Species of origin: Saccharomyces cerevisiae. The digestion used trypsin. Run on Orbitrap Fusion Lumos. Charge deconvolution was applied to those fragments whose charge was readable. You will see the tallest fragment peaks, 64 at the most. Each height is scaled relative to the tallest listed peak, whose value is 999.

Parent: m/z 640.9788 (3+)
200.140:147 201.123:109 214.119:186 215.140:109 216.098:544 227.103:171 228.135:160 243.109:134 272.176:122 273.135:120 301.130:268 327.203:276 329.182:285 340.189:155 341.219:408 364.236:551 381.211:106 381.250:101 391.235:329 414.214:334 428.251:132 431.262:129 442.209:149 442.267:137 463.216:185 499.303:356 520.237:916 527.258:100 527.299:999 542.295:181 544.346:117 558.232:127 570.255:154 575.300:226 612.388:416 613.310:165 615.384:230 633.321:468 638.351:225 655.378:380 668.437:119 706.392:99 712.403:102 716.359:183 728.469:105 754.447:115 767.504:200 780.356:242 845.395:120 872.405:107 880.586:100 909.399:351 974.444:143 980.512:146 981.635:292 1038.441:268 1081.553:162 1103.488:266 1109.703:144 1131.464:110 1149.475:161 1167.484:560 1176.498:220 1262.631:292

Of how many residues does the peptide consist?
17 residues long.

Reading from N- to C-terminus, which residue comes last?
Lysine, written K.

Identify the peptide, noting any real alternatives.
TNIVNLVEEEM[Oxidation]LGSNDK - high, 99%

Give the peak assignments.
mz,ion
520.237,y5+
1167.484,y10+
216.098,b2+
633.321,y6+
655.378,b6+
909.399,y8+
329.182,b3+
327.203,internal NIV
1038.441,y9+
1103.488,y10-CH4SO+
780.356,y7+
638.351,b6-NH3+
463.216,y4+
716.359,y7-CH4SO+
542.295,b5+
1149.475,y10-H2O+
974.444,y9-CH4SO+
428.251,b4+
845.395,y8-CH4SO+
754.447,b7+

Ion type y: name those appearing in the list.
y4, y5, y6, y7, y8, y9 and y10.